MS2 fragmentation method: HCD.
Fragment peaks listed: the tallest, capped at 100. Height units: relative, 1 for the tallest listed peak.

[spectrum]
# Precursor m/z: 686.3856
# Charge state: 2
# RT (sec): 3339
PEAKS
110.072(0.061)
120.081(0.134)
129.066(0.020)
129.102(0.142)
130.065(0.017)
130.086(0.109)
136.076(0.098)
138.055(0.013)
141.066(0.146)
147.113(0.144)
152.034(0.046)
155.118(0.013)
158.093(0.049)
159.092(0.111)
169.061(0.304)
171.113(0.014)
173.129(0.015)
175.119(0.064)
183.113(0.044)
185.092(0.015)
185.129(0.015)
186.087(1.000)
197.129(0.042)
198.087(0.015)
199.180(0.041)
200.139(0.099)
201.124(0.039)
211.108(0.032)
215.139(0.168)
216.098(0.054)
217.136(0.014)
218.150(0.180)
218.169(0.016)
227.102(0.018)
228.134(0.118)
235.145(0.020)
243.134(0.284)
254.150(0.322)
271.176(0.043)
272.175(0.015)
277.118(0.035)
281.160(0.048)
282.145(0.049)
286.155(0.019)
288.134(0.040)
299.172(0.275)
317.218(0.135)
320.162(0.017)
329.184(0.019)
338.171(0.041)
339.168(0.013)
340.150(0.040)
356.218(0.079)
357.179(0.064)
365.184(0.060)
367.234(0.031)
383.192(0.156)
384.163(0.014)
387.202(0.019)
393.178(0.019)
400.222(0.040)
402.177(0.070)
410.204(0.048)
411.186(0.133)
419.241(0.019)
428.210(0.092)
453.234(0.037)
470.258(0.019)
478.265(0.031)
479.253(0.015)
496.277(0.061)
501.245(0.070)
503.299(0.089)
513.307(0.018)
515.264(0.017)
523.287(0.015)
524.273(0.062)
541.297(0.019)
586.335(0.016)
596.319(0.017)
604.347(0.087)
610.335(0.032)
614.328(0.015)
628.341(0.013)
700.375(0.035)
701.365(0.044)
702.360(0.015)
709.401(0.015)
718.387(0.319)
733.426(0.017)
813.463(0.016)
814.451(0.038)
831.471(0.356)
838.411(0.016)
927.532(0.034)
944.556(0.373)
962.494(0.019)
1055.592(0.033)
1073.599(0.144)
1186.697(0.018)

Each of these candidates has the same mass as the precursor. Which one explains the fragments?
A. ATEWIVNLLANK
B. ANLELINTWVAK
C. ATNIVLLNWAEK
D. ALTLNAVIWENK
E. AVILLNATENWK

Candidate B, ANLELINTWVAK.

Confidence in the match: 99%
Ion assignments:
| m/z | ion |
|---|---|
| 129.102 | y1-18 |
| 130.086 | y1-17 |
| 147.113 | y1 |
| 158.093 | a2 |
| 159.092 | Imm-W |
| 169.061 | b2-17 |
| 171.113 | int VA |
| 186.087 | b2 |
| 198.087 | int NT-18 |
| 200.139 | y2-18 |
| 201.124 | y2-17 |
| 215.139 | int LE-28 |
| 216.098 | int NT |
| 218.150 | y2 |
| 228.134 | int NL |
| 243.134 | int LE |
| 271.176 | a3 |
| 281.160 | b3-18 |
| 282.145 | b3-17 |
| 286.155 | int WV |
| 288.134 | int TW |
| 299.172 | b3 |
| 317.218 | y3 |
| 329.184 | int INT |
| 339.168 | int NLE-18 |
| 356.218 | int LEL |
| 357.179 | int NLE |
| 387.202 | int TWV |
| 400.222 | a4 |
| 402.177 | int NTW |
| 410.204 | b4-18 |
| 411.186 | b4-17 |
| 428.210 | b4 |
| 470.258 | int NLEL |
| 501.245 | int NTWV |
| 503.299 | y4 |
| 513.307 | a5 |
| 515.264 | int INTW |
| 523.287 | b5-18 |
| 524.273 | b5-17 |
| 541.297 | b5 |
| 586.335 | y5-18 |
| 604.347 | y5 |
| 700.375 | y6-18 |
| 701.365 | y6-17 |
| 718.387 | y6 |
| 813.463 | y7-18 |
| 814.451 | y7-17 |
| 831.471 | y7 |
| 927.532 | y8-17 |
| 944.556 | y8 |
| 1055.592 | y9-18 |
| 1073.599 | y9 |